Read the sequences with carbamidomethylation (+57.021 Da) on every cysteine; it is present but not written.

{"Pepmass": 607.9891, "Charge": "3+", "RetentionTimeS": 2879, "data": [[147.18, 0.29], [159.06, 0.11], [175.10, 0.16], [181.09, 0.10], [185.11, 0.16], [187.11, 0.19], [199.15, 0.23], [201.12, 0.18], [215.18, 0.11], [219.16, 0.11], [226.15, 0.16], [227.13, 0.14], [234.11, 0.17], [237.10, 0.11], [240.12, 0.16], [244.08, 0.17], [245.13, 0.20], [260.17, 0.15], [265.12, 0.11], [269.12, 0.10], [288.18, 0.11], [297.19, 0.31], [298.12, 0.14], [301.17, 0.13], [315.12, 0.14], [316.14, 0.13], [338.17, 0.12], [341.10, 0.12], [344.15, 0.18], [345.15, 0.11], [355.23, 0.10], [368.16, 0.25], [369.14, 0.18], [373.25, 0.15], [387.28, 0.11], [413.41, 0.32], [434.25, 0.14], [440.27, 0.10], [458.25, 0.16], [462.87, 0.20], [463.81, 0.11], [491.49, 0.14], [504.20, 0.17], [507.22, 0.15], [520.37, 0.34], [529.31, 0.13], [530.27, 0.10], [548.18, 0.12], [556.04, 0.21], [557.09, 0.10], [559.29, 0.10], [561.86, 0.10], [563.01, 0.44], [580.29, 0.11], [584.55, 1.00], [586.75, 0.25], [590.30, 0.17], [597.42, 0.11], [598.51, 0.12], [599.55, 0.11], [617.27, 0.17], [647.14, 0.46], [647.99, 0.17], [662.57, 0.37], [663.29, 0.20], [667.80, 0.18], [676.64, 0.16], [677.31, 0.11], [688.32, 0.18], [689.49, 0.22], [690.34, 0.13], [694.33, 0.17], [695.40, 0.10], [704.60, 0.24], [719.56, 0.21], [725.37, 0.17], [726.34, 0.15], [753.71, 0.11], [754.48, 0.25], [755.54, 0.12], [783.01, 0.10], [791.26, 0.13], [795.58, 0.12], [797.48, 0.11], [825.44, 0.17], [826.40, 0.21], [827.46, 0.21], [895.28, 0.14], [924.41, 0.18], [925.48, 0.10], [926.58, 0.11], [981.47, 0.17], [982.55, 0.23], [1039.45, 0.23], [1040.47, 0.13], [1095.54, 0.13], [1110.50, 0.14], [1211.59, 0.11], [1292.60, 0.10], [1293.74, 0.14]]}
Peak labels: 147.18: y1 +K | 260.17: y2 +L | 373.25: y3 +L | 559.29: y5 +AD | 688.32: y6 +E | 825.44: y7 +H | 413.41: y7 2+ | 924.41: y8 +V | 462.87: y8 2+ | 981.47: y9 +G | 491.49: y9 2+ | 598.51: y11 2+ +TL | 1292.60: y12 +P | 647.14: y12 2+ | 704.60: y13 2+ +N[Deamidated] | 584.55: y16 3+ +P[Oxidation]MV | 185.11: b2 +AP[Oxidation] | 667.80: b13 2+ | 725.37: b14 2+ +D | 355.23: y3-H2O | 288.18: a3 | 925.48: y8 13C
Best match: AP[Oxidation]MVN[Deamidated]PTLGVHEADLLK
Est. probability: 0.35
Alternatives: APM[Oxidation]VN[Deamidated]PTLGVHEADLLK (confidence 0.30)
These differ only in where the modification sits.
Measured neutral mass: 1820.945 Da

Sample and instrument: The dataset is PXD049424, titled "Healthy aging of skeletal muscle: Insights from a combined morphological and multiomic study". Organism of origin: Homo sapiens. Recorded for this sample: material: skeletal muscle biopsy; clinical group: healthy (no neuromuscular disorder); extract: whole tissue protein lysate, tryptic digest. Protease for the digest: trypsin. For these measurements the instrument was Orbitrap Fusion Lumos and fragmentation was done by HCD. Expect fragment mass errors of up to 0.5 m/z.